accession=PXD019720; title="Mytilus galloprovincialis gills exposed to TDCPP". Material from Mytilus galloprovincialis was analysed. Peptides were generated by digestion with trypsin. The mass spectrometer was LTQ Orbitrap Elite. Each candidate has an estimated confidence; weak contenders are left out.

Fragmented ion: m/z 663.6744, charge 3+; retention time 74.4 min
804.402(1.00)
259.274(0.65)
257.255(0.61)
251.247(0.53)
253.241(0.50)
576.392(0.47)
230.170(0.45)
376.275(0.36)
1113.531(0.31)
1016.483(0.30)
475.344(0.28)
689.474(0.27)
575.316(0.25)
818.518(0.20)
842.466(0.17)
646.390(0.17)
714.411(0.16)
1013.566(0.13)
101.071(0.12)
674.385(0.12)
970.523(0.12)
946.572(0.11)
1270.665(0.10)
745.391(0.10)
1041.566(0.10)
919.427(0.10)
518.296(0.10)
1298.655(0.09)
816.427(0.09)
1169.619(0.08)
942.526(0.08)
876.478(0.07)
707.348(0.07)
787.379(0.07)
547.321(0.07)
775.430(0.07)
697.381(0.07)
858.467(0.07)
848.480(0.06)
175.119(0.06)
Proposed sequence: K(tmt)C(cam)GVTTPPDPC(cam)TSALR [80%] or (tmt)-KC(cam)GVTTPPDPC(cam)TSALR [20%]
These differ only in where the modification sits.
Peak assignments for the first candidate: 175.119 is y1, 230.170 is cleaved tag, 518.296 is b2, 547.321 is y5, 575.316 is b3, 646.390 is a4, 674.385 is b4, 707.348 is y6, 775.430 is b5, 787.379 is y7-NH3, 804.402 is y7, 848.480 is a6, 858.467 is b6-H2O, 876.478 is b6, 919.427 is y8, 1016.483 is y9, 1113.531 is y10